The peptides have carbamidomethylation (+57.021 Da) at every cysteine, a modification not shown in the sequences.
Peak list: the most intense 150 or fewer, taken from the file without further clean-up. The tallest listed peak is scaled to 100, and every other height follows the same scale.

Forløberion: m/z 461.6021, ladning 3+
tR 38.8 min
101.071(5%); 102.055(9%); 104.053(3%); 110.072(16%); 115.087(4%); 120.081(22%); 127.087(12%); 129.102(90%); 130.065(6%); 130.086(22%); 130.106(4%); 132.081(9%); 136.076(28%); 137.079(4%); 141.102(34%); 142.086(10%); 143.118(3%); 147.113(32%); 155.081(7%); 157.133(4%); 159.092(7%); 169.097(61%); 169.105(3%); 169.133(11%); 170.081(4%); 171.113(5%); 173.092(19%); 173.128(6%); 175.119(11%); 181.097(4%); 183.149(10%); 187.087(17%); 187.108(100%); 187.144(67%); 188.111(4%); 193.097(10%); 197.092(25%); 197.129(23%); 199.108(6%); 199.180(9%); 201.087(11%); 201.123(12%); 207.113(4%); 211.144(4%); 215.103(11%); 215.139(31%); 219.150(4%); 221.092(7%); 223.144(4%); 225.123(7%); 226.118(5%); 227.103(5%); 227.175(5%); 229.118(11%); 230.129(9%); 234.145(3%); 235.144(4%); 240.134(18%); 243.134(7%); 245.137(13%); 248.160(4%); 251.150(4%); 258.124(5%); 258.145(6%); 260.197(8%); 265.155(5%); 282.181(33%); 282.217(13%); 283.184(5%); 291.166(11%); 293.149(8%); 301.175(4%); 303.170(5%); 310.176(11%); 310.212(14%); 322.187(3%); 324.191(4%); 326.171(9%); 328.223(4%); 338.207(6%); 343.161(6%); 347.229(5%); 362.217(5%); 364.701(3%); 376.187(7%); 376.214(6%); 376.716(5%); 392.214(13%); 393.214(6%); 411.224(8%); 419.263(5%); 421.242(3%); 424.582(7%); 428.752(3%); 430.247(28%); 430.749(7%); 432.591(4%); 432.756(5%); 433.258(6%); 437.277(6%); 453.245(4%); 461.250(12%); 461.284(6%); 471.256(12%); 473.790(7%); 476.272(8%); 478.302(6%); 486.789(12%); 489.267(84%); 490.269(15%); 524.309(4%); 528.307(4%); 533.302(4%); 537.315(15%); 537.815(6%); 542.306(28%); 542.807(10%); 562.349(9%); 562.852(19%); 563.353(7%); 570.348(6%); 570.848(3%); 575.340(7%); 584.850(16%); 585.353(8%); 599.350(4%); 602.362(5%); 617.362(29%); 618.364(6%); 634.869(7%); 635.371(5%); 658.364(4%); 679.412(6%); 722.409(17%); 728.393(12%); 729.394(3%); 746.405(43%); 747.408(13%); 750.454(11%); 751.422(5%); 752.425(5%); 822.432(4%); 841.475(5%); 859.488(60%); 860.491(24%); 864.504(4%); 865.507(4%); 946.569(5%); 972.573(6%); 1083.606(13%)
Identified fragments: 147.113 (y1) | 234.145 (y2) | 291.166 (y3) | 392.214 (y4) | 489.267 (y5) | 245.137 (y5^2) | 617.362 (y6) | 746.405 (y7) | 859.488 (y8) | 430.247 (y8^2) | 972.573 (y9) | 486.789 (y9^2) | 537.315 (y10^2) | 197.092 (b2) | 310.176 (b3) | 411.224 (b4) | 524.309 (b5) | 129.102 (y1-H2O) | 130.086 (y1-NH3) | 471.256 (y5-H2O) | 599.350 (y6-H2O) | 728.393 (y7-H2O) | 364.701 (y7-H2O^2) | 841.475 (y8-H2O) | 421.242 (y8-H2O^2) | 528.307 (y10-H2O^2) | 584.850 (y11-H2O^2) | 169.097 (a2) | 282.181 (a3) | 310.212 (int. LTI-H2O) | 328.223 (int. LTI) | 343.161 (int. PTGS) | 102.055 (imm E) | 130.106 (y1-H2O+i) | 283.184 (a3+i) | 393.214 (y4+i) | 430.749 (y8^2+i) | 490.269 (y5+i) | 537.815 (y10^2+i) | 585.353 (y11-H2O^2+i) | 618.364 (y6+i) | 729.394 (y7-H2O+i) | 747.408 (y7+i) | 860.491 (y8+i)
Interpretation: D(-18.01)VLTIIEKPTGSK
Match confidence: medium
Other contenders: none
Measured neutral mass: 1381.784 Da

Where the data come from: Digest: trypsin. Mass spectrometer: Q Exactive HF-X.